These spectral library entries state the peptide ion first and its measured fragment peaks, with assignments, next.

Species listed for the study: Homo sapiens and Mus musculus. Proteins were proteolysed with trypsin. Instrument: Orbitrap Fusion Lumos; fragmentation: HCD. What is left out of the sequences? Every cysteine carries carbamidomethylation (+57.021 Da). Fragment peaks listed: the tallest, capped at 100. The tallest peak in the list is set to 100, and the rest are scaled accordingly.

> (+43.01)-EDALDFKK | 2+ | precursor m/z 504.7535
143.118   6 | 145.061   30 = a1
147.113   42 = y1 | 157.134   6
159.077   6 | 160.043   7
167.082   6 | 173.056   51 = b1
178.053   19 | 178.274   27
178.284   13 | 185.055   10
187.072   5 | 199.071   5
201.123   6 | 203.020   10
207.113   91 | 210.025   16
212.041   6 | 215.139   5
221.129   5 | 226.155   12
227.066   9 | 231.061   9
235.108   66 | 244.166   86
245.077   8 | 248.161   5
258.145   8 | 260.197   10
275.208   16 = y2 | 276.018   10
276.155   5 | 276.171   17
288.083   43 = b2 | 291.995   8
294.029   7 | 299.061   5
300.119   7 | 300.156   8 = internal-DAL
318.130   11 | 325.697   5 = y5^2
334.177   5 | 342.093   6
359.120   31 = b3 | 361.216   10 = y6^2
369.708   8 | 383.705   18
391.198   8 = internal-DFK | 399.187   13
400.986   5 | 413.204   6
415.181   11 = internal-DALD | 417.198   10
418.729   8 = y7^2 | 422.276   35 = y3
458.298   8 | 471.304   5
474.245   53 | 483.251   26
488.234   5 | 493.757   6
494.261   7 | 495.756   5
495.954   16 | 496.240   19 = precursor-NH3^2
496.286   9 | 498.285   11
502.285   7 | 512.273   12
517.590   6 | 519.292   7 = y4-H2O
526.214   5 | 530.281   10
534.811   20 | 537.303   64 = y4
551.269   7 | 561.322   8
568.356   10 | 585.335   35
587.339   6 | 597.109   9
597.309   8 | 629.343   21
632.376   5 = y5-H2O | 635.353   6
636.383   11 | 641.877   16
650.387   62 = y5 | 666.812   5
674.372   51 | 694.380   8
721.423   48 = y6 | 749.467   12
766.401   13 | 773.440   55
781.397   6 | 836.450   100 = y7
844.476   25 | 862.553   7
Posterior probability: 90%